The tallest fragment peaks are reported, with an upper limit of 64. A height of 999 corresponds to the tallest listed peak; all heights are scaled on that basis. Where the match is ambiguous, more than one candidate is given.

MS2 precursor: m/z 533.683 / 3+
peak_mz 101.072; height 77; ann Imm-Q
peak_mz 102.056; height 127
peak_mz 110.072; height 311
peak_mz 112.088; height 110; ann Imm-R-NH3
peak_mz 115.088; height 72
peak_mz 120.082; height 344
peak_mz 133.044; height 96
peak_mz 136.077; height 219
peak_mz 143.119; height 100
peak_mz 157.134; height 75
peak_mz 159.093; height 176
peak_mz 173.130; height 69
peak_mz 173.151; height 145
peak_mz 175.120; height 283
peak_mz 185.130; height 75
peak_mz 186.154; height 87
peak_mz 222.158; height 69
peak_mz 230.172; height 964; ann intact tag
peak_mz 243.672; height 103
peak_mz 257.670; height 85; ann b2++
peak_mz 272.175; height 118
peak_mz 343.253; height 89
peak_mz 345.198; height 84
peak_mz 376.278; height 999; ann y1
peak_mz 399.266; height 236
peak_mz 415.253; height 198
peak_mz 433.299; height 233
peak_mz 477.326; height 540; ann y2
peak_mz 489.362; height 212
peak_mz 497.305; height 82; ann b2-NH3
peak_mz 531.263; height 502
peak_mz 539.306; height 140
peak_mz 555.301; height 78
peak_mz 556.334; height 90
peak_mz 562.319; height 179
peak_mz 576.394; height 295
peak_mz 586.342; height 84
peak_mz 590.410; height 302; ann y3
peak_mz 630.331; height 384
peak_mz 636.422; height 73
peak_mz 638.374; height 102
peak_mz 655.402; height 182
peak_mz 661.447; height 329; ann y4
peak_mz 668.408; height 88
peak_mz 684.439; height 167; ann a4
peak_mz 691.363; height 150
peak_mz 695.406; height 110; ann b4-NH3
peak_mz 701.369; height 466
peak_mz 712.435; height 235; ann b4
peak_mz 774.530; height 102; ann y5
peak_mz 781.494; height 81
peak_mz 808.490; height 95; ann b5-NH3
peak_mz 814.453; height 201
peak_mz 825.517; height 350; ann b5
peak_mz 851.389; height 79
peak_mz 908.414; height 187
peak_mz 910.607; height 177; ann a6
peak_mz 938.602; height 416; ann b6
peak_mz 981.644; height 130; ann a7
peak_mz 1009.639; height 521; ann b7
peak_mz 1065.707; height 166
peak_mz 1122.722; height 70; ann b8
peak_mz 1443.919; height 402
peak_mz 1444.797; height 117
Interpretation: [TMT6plex]-RQPTLLALTK[TMT6plex]
Reliability: very high
Calculated mass: 1598.0285 Da | Intensity explained: 44% | Cleavages seen: 7 of 9 | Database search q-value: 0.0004 | Source protein: Lipopolysaccharide assembly protein B (lapB, Q0KDH3) | Residues: 311-320 | Order not fixed by the main ion series: R1-Q2, P3-T4

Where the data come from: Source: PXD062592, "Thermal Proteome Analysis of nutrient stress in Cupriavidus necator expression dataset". The sample originates from Cupriavidus necator H16. The sample: strain: H16; material: cells. Protease for the digest: trypsin. The instrument in this experiment was Q Exactive. Charge deconvolution was applied to those fragments whose charge was readable.